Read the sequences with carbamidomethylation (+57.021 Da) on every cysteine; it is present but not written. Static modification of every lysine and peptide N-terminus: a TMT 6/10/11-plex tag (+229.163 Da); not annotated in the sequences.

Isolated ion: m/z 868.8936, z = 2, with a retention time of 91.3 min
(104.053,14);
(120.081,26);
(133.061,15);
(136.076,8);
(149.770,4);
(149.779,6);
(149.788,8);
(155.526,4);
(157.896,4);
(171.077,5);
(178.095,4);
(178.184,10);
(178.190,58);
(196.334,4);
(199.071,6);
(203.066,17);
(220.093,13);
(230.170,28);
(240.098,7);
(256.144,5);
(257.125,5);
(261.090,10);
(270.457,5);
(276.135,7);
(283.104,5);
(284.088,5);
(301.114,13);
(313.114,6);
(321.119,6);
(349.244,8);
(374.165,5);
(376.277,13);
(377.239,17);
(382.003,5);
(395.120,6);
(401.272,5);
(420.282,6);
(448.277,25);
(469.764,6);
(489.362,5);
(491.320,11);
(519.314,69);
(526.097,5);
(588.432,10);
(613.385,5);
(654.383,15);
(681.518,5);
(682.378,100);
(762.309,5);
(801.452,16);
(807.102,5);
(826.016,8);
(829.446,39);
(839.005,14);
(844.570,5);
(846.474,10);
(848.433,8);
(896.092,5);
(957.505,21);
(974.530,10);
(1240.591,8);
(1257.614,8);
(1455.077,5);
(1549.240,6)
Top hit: FAAYFQQGDMESN
Estimated probability: 99%
Modifications: only the fixed ones
Formula: C74[13C]4H110N17[15N]O25S
Monoisotopic mass: 1735.7715 Da
Intensity explained: 62%
Bond coverage: 9 of 12
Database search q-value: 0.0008
Specificity: one end was not made by the enzyme
Peak labels: 682.378 b4; 519.314 b3; 829.446 b5; 230.170 tag ion; 120.081 imm(F); 448.277 b2; 957.505 b6; 203.066 y2-NH3; 377.239 b1; 801.452 a5; 654.383 a4; 133.061 y1; 104.053 imm(M); 220.093 y2; 301.114 QGD internal; 491.320 a3; 261.090 ME internal; 349.244 a1; 136.076 imm(Y); 1240.591 b9-NH3; 1257.614 b9; 276.135 FQ internal; 420.282 a2; 257.125 QQ internal

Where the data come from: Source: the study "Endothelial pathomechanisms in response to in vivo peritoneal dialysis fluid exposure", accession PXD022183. The sample was sourced from Homo sapiens. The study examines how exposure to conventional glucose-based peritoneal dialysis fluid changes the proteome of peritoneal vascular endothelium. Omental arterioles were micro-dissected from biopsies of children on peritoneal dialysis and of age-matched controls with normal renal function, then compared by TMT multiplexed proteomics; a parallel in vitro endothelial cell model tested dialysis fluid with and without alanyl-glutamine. Micro-dissected arteriolar rings lysed in urea/thiourea/CHAPS buffer, FASP tryptic digestion, TMT 10-plex labelling, pooled, high-pH reverse-phase offline fractionation, low-pH nano-LC-MS/MS with data-dependent top-15 HCD on Orbitrap. Digested with trypsin. Peptides were fragmented with HCD and the spectra were recorded on Q Exactive.